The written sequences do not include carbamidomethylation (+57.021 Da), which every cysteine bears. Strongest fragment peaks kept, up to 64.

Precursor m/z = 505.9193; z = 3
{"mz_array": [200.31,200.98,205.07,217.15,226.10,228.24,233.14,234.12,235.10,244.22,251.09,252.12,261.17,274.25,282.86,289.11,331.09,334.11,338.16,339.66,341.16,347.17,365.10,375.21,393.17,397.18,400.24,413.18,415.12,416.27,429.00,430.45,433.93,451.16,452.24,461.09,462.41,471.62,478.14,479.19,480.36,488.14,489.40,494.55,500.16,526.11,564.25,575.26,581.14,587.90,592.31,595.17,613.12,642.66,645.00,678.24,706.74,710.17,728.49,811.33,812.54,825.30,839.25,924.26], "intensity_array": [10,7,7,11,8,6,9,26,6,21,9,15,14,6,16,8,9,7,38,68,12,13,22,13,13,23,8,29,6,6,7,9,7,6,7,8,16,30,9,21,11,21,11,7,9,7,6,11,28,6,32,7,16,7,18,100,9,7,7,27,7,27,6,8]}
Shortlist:
1) NLHNLIT[Dehydrated]DSEYSK, probability 0.65
2) NLHNLITD[Dehydrated]SEYSK, probability 0.20
3) other, probability 0.15
Too few site-determining ions to place the modification firmly.
Organism: Bacillus subtilis
Precursor neutral mass: 1514.736 Da
Labelled peaks (best match):
y2+ 234.12
y3+ 397.18
y4+ 526.11
y5+ 613.12
y7+ 811.33
y8+ 924.26
y11++ 645.00
y11+++ 430.45
b2+ 228.24
b4+ 479.19
b5+ 592.31
b8++ 452.24
y5-H2O+ 595.17
b3-H2O+ 347.17
b5-NH3+ 575.26
b3+ or y6++ 365.10
precursor-H2O+++ 500.16

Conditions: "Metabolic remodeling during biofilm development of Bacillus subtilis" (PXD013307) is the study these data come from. The sample was prepared from Bacillus subtilis subsp. subtilis NCIB 3610 = ATCC 6051 = DSM 10. Conditions of this sample: strain: NCIB 3610; material: pellicle biofilm cells; time: 32 h. Cleavage enzyme: trypsin. Fragmentation = HCD. The fragment scans are low resolution (about ±0.5 m/z).